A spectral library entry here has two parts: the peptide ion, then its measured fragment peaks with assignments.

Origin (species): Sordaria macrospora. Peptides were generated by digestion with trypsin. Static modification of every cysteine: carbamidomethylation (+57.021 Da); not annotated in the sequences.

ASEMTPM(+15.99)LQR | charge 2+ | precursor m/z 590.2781
84.045	11 [imm E-H2O]
86.097	34 [imm L/I]
101.071	13 [imm Q]
102.055	27 [imm E]
129.102	14
136.075	13
141.065	21 [b2-H2O]
147.113	16
159.076	20 [b2]
173.092	12
175.119	19 [y1]
197.128	11
215.139	55
217.081	11
243.134	13
261.155	15
270.108	42 [b3-H2O]
288.118	25 [b3]
303.177	12 [y2]
308.160	14
326.170	22
330.678	17 [y5(2+)]
379.199	16
397.215	22
416.260	12 [y3]
581.258	100
596.350	54 [y5-CH4SO]
644.354	63
652.296	50
660.349	80 [y5]
697.395	22 [y6-CH4SO]
745.404	28
761.396	42 [y6]
765.381	27
768.438	14
828.435	31 [y7-CH4SO]
836.416	15
892.440	32 [y7]
920.420	11
937.469	35
Estimated confidence: probable

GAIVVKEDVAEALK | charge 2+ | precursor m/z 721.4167
126.466	5
129.102	39 [y1-H2O]
130.086	12 [y1-NH3]
147.113	24 [y1]
166.086	5
169.133	12
185.165	5
197.129	5
228.171	6 [VK internal]
233.132	53
242.150	100 [b3]
260.197	16 [y2]
261.127	7
313.223	23 [y3-H2O]
327.203	11
331.234	12 [y3]
341.218	63 [b4]
425.312	5
440.288	12 [b5]
460.276	9 [y4]
531.312	10 [y5]
630.377	14 [y6]
672.322	4
743.358	5
745.405	19 [y7]
771.385	5
812.442	6 [b8]
842.433	5
856.434	16 [y8-H2O]
874.454	57 [y8]
945.407	7
955.508	7
984.533	5 [y9-H2O]
1002.548	99 [y9]
1101.615	70 [y10]
1111.596	7 [b11]
1117.524	6
1181.529	12
1182.630	9 [b12]
1200.679	32 [y11]
Estimated confidence: confident

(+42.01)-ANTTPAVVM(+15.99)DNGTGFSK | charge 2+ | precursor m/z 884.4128
141.102	4 [PA-CO internal]
159.091	6
169.097	13 [PA internal]
185.091	15
198.087	14 [NT-H2O internal]
216.097	4 [NT internal]
228.097	13 [b2]
234.144	7 [y2]
268.165	11 [PAV internal]
283.140	4
285.118	4
299.134	4
301.814	7
311.134	74 [b3-H2O]
329.144	17 [b3]
367.233	3 [PAVV internal]
368.156	5
384.187	9
394.171	17
395.155	5
412.181	77 [b4-H2O]
430.192	8 [b4]
438.234	6 [y4]
596.303	7 [y6]
669.820	33 [y13(2+)]
710.348	18 [y7]
825.377	12 [y8]
908.412	11 [y9-CH4SO]
972.405	19 [y9]
1007.481	19 [y10-CH4SO]
1071.475	31 [y10]
1106.542	7 [y11-CH4SO]
1170.547	16 [y11]
1177.566	4
1241.572	7 [y12]
1256.594	9
1274.638	79 [y13-CH4SO]
1320.634	8 [y13-H2O]
1338.632	100 [y13]
1439.657	6
Estimated confidence: confident